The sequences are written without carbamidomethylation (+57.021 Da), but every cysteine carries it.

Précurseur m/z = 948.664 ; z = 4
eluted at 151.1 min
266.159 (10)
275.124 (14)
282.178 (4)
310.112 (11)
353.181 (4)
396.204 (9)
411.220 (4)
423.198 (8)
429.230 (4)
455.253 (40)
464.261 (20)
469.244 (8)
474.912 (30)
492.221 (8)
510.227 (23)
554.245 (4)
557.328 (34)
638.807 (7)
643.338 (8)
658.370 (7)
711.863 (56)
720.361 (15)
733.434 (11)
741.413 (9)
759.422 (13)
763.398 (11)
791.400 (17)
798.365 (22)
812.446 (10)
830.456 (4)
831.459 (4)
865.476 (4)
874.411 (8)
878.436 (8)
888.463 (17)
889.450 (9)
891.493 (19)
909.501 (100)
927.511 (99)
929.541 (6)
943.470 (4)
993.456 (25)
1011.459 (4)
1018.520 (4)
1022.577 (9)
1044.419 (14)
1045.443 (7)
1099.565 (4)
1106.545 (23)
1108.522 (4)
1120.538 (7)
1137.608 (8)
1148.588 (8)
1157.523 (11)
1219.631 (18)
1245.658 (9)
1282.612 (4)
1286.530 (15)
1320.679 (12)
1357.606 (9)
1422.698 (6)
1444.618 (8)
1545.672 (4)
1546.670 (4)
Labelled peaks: 282.178 is int. PLA; 310.112 is b3+; 396.204 is b8++; 411.220 is int. PALE; 423.198 is b4+; 429.230 is int. SDIL; 455.253 is y9-H2O++; 464.261 is y9++; 492.221 is b5-H2O+; 510.227 is b5+; 557.328 is y5+; 658.370 is y6+; 720.361 is b7+; 741.413 is y7-H2O+; 759.422 is y7+; 791.400 is b8+; 812.446 is y8-H2O+; 830.456 is y8+; 878.436 is b9+; 909.501 is y9-H2O+; 927.511 is y9+; 993.456 is b10+; 1022.577 is y10-H2O+; 1045.443 is y19++; 1106.545 is b11+; 1219.631 is b12+; 1320.679 is b13+
Likeliest peptide: GHDLSPLASDILTNTS(ph)GS(ph)MDEGDDYLPATTPALEK
Certainty: 25%
Runners-up: GHDLSPLASDILTNTS(ph)GSMDEGDDY(ph)LPATTPALEK (confidence 20%); GHDLSPLASDILTNT(ph)SGS(ph)MDEGDDYLPATTPALEK (confidence 15%); GHDLSPLASDILTNT(ph)SGSMDEGDDY(ph)LPATTPALEK (confidence 10%)
These differ only in where the modification sits.
Neutral mass: 3790.627 Da
Looks chimeric with: VDDKDKIEGVGAATSAELDMPFYEDK/3 at m/z 948.45, with 554.245 is y4+; 798.365 is y6+; 943.470 is b8+; 1099.565 is b10+; 1444.618 is y12+; 1545.672 is y13+

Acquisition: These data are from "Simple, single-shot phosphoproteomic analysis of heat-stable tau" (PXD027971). Species listed for the study: Macaca mulatta and Rattus norvegicus. Sample conditions: material: dorsolateral prefrontal cortex; time: 25.3 years of age; age group: aged; extract: heat-stable fraction, TiO2 phosphopeptide enrichment. Enzymatic digestion was performed using trypsin. The mass spectrometer used for acquisition was Q Exactive.